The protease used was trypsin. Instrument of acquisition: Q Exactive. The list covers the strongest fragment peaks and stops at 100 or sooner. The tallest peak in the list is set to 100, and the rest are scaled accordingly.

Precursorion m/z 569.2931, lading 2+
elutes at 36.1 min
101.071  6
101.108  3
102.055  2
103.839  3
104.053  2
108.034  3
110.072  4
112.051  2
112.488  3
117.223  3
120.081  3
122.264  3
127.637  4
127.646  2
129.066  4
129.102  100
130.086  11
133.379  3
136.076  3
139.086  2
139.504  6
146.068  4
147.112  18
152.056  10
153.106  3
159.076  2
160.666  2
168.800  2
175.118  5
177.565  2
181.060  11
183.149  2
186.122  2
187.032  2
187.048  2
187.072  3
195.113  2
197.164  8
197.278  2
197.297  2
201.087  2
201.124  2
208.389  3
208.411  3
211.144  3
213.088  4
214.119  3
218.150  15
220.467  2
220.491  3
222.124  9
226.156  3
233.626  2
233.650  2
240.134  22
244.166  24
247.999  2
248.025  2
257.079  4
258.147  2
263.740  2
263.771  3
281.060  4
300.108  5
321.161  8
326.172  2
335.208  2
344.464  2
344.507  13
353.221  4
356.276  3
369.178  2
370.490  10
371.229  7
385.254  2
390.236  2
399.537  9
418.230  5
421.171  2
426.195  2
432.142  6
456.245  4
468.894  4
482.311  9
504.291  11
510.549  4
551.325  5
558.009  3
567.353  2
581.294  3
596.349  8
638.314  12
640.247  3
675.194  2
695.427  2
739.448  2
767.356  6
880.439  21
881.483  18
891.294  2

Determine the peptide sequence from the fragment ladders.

In neutral form, the 2+ precursor at m/z 569.2931 has a mass of 1136.572 Da.

Here is the y series, read from the C-terminus and starting from water plus a proton (19.018):
y1 147.112: +128.094 = K
y2 218.150: +71.038 = A
y4 418.230: +200.080 = a gap consistent with A + E, or C + P
y5 581.294: +163.064 = Y
y6 638.314: +57.020 = G
y7 767.356: +129.042 = E
y8 880.439: +113.083 = L/I
The whole peptide (MH+) lies 257.14 above the last y ion, matching a gap consistent with E + K, or R + T

b series (read from the N-terminus; start 1.007, a proton):
b2 258.147: +257.140 = a gap consistent with E + K, or R + T
b3 371.229: +113.082 = L/I

From these steps alone: <gap 257.140>LEGY<gap 200.080>AK. Read L as L or I.

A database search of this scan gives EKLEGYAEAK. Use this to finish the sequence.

257.140 = EK (calculated 257.138)
200.080 = AE (calculated 200.080)
Its calculated mass is 1136.571 Da, and the precursor gives 1136.572.

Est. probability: 99%
Ions assigned: 147.112 (y(1)+); 218.150 (y(2)+); 418.230 (y(4)+); 581.294 (y(5)+); 638.314 (y(6)+); 767.356 (y(7)+); 880.439 (y(8)+); 258.147 (b(2)+); 371.229 (b(3)+); 129.102 (y(1)-H2O+); 130.086 (y(1)-NH3+); 201.124 (y(2)-NH3+); 240.134 (b(2)-H2O+); 353.221 (b(3)-H2O+); 102.055 (a(1)+); 421.171 (internal EGYA); 101.108 (K immonium); 136.076 (Y immonium)
Likely co-fragmented peptide: EKGEVNPPLR, charge 2, m/z 569.81; its peaks: 175.118 (y(1)+); 385.254 (y(3)+); 482.311 (y(4)+); 596.349 (y(5)+); 881.483 (y(8)+)